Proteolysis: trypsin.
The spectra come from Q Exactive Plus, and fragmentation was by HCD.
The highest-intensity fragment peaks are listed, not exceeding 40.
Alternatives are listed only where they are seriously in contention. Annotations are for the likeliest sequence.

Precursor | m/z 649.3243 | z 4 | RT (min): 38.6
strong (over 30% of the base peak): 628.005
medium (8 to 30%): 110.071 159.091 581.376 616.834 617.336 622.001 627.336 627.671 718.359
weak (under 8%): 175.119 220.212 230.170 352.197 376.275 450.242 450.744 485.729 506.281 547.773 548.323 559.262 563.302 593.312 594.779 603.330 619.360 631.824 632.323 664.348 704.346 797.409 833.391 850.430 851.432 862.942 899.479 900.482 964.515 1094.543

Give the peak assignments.
175.119 = y(1), 506.281 = y(4), 603.330 = y(5), 797.409 = y(7), 1094.543 = y(10), 547.773 = y(10)++, 704.346 = b(4), 833.391 = b(5), 485.729 = b(6)++, 559.262 = b(7)++, 594.779 = b(8)++, 110.071 = Imm-H, 230.170 = whole tag

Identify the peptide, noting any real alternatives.
#1 (+229.16)-DMLDEHFALAQPAEGHPMLSR	secure

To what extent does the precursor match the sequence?
theoretical_mz=649.3228; error=+2.3 ppm.

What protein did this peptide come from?
N-carbamoylputrescine amidase (aguB, A0ABX6NCQ8), residues 55 to 75.

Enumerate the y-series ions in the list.
y1, y4, y5, y7 and y10.